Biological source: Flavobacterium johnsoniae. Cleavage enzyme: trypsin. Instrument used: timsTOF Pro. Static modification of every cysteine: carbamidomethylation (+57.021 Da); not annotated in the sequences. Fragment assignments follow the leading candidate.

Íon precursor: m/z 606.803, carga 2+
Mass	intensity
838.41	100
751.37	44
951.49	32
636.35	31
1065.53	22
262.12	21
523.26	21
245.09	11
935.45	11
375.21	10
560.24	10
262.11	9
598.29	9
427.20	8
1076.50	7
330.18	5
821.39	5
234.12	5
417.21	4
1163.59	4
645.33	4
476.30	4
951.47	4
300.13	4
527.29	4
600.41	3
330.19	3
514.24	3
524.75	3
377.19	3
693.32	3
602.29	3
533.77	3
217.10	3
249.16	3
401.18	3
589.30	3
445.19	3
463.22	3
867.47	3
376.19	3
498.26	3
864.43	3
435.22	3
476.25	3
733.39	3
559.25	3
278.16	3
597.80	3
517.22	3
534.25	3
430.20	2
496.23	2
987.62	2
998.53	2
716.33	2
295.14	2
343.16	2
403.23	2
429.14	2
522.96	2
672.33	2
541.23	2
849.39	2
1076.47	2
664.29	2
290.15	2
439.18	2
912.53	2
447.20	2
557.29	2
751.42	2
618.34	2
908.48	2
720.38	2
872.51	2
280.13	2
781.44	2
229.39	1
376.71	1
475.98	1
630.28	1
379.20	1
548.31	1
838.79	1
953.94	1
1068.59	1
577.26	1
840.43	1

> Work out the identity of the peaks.
376.19	y3 +NSR
523.26	y4 +F
636.35	y5 +I
751.37	y6 +D
838.41	y7 +S
951.49	y8 +I
476.25	y8(2+)
1065.53	y9 +N
262.12	b2 +FN
375.21	b3 +I
577.26	b5 +SD
951.47	b8 +IFN
618.34	y5-H2O
821.39	y7-NH3
524.75	y9-NH3(2+)
245.09	b2-NH3
559.25	b5-H2O
560.24	b5-NH3
672.33	b6-H2O
234.12	a2
597.80	p-H2O(2+)
598.29	p-NH3(2+)
463.22	SDIF internal

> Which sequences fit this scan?
1) FNISDIFNSR, 0.99

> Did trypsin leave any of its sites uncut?
Missed sites: 0.

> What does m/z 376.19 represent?
The annotation at m/z 376.19 is y3, which stands for the last 3 residues (NSR), charge 1+.